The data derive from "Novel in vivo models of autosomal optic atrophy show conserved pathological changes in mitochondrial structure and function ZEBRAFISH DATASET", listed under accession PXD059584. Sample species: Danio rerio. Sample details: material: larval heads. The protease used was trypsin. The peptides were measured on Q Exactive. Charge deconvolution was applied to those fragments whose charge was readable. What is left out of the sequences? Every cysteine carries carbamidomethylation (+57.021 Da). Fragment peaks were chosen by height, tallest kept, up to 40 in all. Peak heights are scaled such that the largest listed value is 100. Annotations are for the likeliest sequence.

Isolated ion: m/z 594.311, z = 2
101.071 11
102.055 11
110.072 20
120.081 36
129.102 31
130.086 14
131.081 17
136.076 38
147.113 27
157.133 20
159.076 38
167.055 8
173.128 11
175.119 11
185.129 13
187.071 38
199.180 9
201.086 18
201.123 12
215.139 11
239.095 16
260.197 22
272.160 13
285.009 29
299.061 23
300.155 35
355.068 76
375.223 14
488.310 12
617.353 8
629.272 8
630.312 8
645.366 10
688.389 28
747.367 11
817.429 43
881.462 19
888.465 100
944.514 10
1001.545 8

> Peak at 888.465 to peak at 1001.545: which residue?
For a gap of 113.080, the match is leucine or isoleucine (L/I), with residue mass 113.084.

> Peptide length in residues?
Residue count: 11.

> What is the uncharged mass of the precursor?
1186.607 Da, which is the difference m/z − 1.00728 multiplied by 2.

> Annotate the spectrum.
888.465 y8, 817.429 y7, 159.076 a2, 187.071 b2, 300.155 b3, 129.102 y1-H2O, 688.389 y6, 147.113 y1, 260.197 y2, 157.133 internal AI-CO, 201.086 internal AE, 375.223 y3, 130.086 y1-NH3, 272.160 a3, 185.129 internal AI, 488.310 y4, 102.055 E immonium, 1001.545 y9, 617.353 y5

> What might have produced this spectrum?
{"DAIAEAELDLK": "99%"}

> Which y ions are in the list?
y1, y2, y3, y4, y5, y6, y7, y8 and y9.